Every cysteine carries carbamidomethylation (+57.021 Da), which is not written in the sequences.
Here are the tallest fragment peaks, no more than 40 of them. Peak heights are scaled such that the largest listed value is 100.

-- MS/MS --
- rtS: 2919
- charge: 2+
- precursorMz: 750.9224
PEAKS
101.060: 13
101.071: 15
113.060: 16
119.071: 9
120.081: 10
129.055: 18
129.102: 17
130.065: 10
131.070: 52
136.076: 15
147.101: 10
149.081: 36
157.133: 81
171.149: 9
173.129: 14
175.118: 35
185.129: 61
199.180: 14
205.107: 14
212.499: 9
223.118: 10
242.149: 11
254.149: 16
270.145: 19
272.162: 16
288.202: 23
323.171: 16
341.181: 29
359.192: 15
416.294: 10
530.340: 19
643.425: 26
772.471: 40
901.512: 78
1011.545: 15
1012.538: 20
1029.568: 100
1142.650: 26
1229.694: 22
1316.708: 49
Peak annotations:
immonium Q 101.071
a2+ 157.133
y1+ 175.118
b2+ 185.129
int. LQ 242.149
b3-H2O+ 254.149
b3+ 272.162
y2+ 288.202
b4-H2O+ 341.181
b4+ 359.192
y3+ 416.294
y4+ 530.340
y5+ 643.425
y6+ 772.471
y7+ 901.512
y8-H2O+ 1011.545
y8-NH3+ 1012.538
y8+ 1029.568
y9+ 1142.650
y10+ 1229.694
y11+ 1316.708
Sequence: ALSSLQEELNKLR, 99%
Molecular formula: C64H113N19O22
Theoretical neutral mass: 1499.8308 Da
Share of listed intensity explained: 70%
Backbone bonds with an ion: 11 of 12
Neutral mass: 1499.830 Da
Residues the ladder does not order: A1-L2

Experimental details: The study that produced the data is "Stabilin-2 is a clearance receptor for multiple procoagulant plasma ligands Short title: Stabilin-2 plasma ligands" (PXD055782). The sample was sourced from Homo sapiens. Sample details: material: cultured cells incubated with human plasma; treatment: human plasma and biotin (TurboID proximity labeling); extract: streptavidin pull-down of biotinylated proteins. The protease here was trypsin. Tandem mass spectra were obtained on Q Exactive by means of HCD fragmentation.